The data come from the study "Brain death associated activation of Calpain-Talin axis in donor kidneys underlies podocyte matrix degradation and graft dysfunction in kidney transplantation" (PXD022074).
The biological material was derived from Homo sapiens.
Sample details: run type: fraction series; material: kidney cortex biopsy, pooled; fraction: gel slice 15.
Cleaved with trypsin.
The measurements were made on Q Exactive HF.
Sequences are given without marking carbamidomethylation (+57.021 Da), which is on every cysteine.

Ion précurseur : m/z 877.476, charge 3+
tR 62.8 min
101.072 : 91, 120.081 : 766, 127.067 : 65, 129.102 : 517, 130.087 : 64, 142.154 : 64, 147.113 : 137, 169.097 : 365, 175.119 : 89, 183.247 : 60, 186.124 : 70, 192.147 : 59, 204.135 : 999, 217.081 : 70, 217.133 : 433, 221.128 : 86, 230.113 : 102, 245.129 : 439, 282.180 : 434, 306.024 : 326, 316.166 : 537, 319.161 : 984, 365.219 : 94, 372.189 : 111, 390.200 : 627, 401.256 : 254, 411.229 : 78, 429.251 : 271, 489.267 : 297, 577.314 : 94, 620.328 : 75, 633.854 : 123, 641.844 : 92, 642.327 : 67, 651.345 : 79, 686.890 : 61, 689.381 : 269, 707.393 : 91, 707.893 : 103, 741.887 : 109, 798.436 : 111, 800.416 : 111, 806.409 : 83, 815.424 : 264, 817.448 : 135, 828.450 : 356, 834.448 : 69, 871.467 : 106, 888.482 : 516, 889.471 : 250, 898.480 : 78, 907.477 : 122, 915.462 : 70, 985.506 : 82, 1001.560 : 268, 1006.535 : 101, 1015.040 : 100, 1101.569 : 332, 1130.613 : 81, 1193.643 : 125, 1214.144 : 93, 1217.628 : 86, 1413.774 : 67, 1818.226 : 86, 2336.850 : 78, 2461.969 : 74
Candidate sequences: {"FPALTQEQKKELSEIAQSIVAN[+0.9840]GK": "99%"}
Modifications: deamidation on N22
Chemical formula: C116H192N30O39
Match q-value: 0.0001
Protein match: Fructose-bisphosphate aldolase B (ALDOB, P05062)
Species: Homo sapiens
Measured neutral mass: 2629.406 Da
Residues the ladder does not order: T5-Q8, K9-L12
Fragment annotation:
101.07 Imm-Q
120.08 Imm-F
129.10 y1-H2O
130.09 y1-NH3
147.11 y1
169.10 int. PA
186.12 y2-H2O
204.14 y2
217.08 int. SE
217.13 a2
230.11 int. TQ
245.13 b2
282.18 int. PAL
316.17 b3
319.16 y3
372.19 y4-H2O
390.20 y4
401.26 a4
429.25 b4
489.27 y5
577.31 b10-H2O 2+
641.84 b11-H2O 2+
642.33 b11-NH3 2+
689.38 y7
707.39 b12 2+
707.89 b12 2+ isotope
800.42 y8-NH3
815.42 b14 2+
817.45 y8
828.45 y23 3+
871.47 precursor-H2O 3+
888.48 y9
898.48 b16-H2O 2+
907.48 b16 2+
915.46 b8
1001.56 y10
1006.54 b18-NH3 2+
1015.04 b18 2+
1101.57 y20 2+
1130.61 y11
1193.64 y22 2+
1214.14 b22 2+
1217.63 y12
1413.77 b12